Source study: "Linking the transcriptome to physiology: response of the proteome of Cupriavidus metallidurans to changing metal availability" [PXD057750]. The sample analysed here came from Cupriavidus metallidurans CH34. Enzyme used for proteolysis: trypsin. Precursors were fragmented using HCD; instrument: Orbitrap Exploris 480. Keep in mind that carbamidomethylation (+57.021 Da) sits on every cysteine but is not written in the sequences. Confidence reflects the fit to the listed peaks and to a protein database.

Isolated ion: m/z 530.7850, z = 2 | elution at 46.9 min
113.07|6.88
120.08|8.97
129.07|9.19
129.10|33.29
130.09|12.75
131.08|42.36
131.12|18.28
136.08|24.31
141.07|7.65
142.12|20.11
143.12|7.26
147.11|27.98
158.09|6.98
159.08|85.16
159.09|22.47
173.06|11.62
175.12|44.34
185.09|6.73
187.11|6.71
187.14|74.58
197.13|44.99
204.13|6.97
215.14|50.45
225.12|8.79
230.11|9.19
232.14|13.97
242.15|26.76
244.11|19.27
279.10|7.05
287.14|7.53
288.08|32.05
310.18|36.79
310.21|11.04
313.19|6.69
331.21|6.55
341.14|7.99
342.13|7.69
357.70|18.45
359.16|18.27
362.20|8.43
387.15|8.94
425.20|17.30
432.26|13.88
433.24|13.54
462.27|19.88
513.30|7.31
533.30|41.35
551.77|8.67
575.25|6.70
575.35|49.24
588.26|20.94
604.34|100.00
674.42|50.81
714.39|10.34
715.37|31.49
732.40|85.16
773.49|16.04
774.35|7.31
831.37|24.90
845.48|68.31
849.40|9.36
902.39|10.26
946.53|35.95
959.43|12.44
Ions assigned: y1+ +R = 175.12; y4+ +STV = 462.27; y5+ +I = 575.35; y6+ +V = 674.42; y7+ +V = 773.49; b2+ +GN[Deamidated] = 173.06; b3+ +D = 288.08; b4+ +V = 387.15; y1-NH3+ = 158.09; a4+ = 359.16
Possible sequences:
1) GN[Deamidated]DVVISTVR - 99%
PTMs: deamidation on N2
Formula: C44H77N13O17
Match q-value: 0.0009
Protein: NAD-dependent epimerase/dehydratase (Rmet_2094, Q1LLK3)
Neutral mass: 1059.555 Da